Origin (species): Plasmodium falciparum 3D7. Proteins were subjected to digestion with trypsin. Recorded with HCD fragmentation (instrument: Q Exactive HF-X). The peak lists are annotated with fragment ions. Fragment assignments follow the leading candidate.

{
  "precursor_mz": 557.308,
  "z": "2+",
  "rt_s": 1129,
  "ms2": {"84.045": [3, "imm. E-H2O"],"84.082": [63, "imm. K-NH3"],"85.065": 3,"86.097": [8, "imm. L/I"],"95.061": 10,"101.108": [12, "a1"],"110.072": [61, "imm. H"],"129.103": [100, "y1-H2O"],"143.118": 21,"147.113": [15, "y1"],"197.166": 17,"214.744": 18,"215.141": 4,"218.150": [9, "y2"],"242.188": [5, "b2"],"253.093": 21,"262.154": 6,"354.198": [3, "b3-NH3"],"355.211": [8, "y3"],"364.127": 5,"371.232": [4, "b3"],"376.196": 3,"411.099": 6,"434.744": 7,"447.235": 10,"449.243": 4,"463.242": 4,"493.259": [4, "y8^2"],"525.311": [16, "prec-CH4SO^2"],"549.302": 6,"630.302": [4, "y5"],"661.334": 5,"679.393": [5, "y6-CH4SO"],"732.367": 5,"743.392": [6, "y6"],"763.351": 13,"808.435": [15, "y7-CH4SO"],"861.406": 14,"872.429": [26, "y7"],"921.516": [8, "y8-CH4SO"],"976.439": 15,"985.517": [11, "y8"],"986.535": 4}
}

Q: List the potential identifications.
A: {"KIELM[Oxidation]QHAK": "very strong"}

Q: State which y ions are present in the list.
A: y1, y2, y3, y5, y6, y7 and y8.

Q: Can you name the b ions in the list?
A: b2 and b3.